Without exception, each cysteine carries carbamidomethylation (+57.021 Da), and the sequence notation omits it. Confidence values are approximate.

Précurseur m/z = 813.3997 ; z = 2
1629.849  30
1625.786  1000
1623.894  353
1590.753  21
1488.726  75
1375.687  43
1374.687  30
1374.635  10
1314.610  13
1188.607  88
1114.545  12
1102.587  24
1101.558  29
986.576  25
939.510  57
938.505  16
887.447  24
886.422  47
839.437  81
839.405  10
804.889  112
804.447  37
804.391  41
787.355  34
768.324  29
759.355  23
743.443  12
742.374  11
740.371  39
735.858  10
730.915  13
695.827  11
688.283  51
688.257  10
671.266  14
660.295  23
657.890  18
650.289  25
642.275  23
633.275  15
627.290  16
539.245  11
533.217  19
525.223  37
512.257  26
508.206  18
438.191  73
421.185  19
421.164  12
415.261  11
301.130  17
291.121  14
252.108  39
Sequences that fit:
* HNWSYVVIDEAHR (prob. 99%)
Modifications: none
Calculated monoisotopic mass: 1624.7746 Da
Precursor error: +6.3 ppm
Intensity explained: 70%
Backbone bonds with an ion: 10 of 12
Neutral mass: 1624.785 Da
Peak assignments:
1629.849  30 "unknown"
1625.786  1000 "parent"
1623.894  353 "unknown"
1590.753  21 "unknown"
1488.726  75 "y12"
1375.687  43 "y11 M+1"
1374.687  30 "y11"
1374.635  10 "unknown"
1314.610  13 "b11"
1188.607  88 "y10"
1114.545  12 "b9"
1102.587  24 "unknown"
1101.558  29 "y9"
986.576  25 "unknown"
939.510  57 "unknown"
938.505  16 "y8"
887.447  24 "unknown"
886.422  47 "b7"
839.437  81 "y7"
839.405  10 "unknown"
804.889  112 "parent-17^2+"
804.447  37 "unknown"
804.391  41 "parent-18^2+"
787.355  34 "b6"
768.324  29 "unknown"
759.355  23 "a6"
743.443  12 "unknown"
742.374  11 "unknown"
740.371  39 "y6"
735.858  10 "y12-18^2+"
730.915  13 "unknown"
695.827  11 "unknown"
688.283  51 "b5"
688.257  10 "unknown"
671.266  14 "b5-17"
660.295  23 "a5"
657.890  18 "unknown"
650.289  25 "unknown"
642.275  23 "unknown"
633.275  15 "unknown"
627.290  16 "y5"
539.245  11 "unknown"
533.217  19 "unknown"
525.223  37 "b4"
512.257  26 "y4"
508.206  18 "unknown"
438.191  73 "b3"
421.185  19 "unknown"
421.164  12 "b3-17"
415.261  11 "unknown"
301.130  17 "unknown"
291.121  14 "unknown"
252.108  39 "b2"

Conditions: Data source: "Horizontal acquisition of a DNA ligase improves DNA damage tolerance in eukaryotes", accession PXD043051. Derived from Adineta vaga. Experimental condition: material: whole animal soluble protein extract. enzyme=trypsin. Instrument of acquisition: timsTOF Pro.